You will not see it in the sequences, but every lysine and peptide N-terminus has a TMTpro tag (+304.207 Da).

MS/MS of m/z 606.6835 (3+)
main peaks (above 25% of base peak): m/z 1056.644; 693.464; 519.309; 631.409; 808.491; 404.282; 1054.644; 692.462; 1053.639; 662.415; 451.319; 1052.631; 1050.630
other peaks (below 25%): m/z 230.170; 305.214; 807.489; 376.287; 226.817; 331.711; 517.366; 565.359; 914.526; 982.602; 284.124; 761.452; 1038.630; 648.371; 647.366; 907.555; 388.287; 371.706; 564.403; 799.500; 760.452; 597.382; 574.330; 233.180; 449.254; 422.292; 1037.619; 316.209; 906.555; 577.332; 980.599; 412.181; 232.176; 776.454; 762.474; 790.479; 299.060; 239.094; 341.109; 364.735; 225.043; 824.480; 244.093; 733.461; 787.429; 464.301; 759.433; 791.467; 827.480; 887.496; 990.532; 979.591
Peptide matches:
  VINPADQNPNK (99%)
Modified residues: only the fixed ones; Elemental formula: C67[13C]14H134N18[15N]4O24; Theoretical neutral mass: 1817.0292 Da; Organism: Bdellovibrio bacteriovorus; Observed mass: 1817.029 Da
Ion assignments:
m/z 451.319: y1
m/z 565.359: y2
m/z 662.415: y3
m/z 331.711: y3^2
m/z 776.454: y4
m/z 404.282: b1
m/z 517.366: b2
m/z 631.409: b3
m/z 799.500: b5
m/z 914.526: b6
m/z 759.433: y4-NH3
m/z 887.496: y5-NH3
m/z 376.287: a1
m/z 284.124: int. PAD
m/z 412.181: int. PADQ
m/z 305.214: tag ion

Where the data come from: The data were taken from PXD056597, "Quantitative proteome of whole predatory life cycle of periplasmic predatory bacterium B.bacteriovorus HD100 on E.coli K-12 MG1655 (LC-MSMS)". This sample is of Bdellovibrio bacteriovorus HD100 origin. Sample details: strain: HD100 and K-12 MG1655; material: cell pellet; genotype: wild type; medium: Ca/HEPES buffer. Digest: trypsin. Spectra from Orbitrap Fusion Lumos.